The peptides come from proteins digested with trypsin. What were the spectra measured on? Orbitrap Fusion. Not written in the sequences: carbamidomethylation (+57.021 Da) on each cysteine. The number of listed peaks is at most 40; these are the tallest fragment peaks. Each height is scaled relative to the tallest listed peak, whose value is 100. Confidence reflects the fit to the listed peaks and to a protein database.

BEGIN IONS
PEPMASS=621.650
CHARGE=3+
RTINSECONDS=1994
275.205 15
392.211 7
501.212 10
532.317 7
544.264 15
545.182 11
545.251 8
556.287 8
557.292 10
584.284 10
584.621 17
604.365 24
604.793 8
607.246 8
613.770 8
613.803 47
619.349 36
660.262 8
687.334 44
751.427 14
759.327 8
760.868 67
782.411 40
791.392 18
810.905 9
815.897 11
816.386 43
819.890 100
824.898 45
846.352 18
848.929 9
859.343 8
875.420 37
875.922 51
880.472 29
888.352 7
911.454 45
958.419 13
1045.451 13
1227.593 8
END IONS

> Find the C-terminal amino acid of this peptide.
Arginine (R)

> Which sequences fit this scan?
#1 ITQFFDSIEYSTQKR (90%)

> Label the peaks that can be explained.
532.317 → y4
556.287 → y9++
604.793 → y10-H2O++
613.803 → y10++
619.349 → y5
687.334 → y11++
760.868 → y12++
782.411 → y6
815.897 → y13-H2O++
816.386 → y13-NH3++
824.898 → y13++
875.420 → y14++
875.922 → y14++ M+1
911.454 → y7

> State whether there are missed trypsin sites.
Yes: after K14 (1 in all).

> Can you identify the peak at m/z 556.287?
At m/z 556.287 the ion is y9++, which denotes the last 9 residues (SIEYSTQKR), charge 2+.